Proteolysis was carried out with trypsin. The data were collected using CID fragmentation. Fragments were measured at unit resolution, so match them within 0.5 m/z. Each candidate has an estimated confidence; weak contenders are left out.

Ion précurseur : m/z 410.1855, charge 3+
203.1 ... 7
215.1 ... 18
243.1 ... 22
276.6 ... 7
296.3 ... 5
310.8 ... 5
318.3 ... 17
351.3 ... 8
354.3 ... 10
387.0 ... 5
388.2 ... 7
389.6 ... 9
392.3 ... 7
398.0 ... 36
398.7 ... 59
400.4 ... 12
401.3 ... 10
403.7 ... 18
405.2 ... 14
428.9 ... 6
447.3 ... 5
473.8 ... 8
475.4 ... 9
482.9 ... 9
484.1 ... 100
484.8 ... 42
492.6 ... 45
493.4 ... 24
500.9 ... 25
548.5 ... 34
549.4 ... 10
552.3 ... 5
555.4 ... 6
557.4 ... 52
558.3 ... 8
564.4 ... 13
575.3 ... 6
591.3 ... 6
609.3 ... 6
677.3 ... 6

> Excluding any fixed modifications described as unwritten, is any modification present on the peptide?
No reportable modification.

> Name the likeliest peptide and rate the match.
TYHMSGFSGNK, almost certain, 99%

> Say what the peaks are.
243.1 [y2-H2O] | 403.7 [b7-H2O++] | 318.3 [y3] | 405.2 [y4] | 564.4 [y10++] | 482.9 [y9++] | 203.1 [y4++] | 276.6 [y5++] | 388.2 [y4-NH3] | 677.3 [b6] | 609.3 [y6] | 591.3 [y6-H2O] | 552.3 [y5] | 310.8 [b5++]

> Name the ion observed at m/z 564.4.
At m/z 564.4: y10++, corresponding to the last 10 residues (YHMSGFSGNK), charge 2+.

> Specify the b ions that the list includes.
b5 and b6.

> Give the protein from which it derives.
Arabinogalactan oligomer / maltooligosaccharide transport system substrate-binding protein (SAMN02745229_03142, A0A1M6BE07, Butyrivibrio fibrisolvens), residues 324 to 334.

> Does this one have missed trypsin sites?
No site was missed.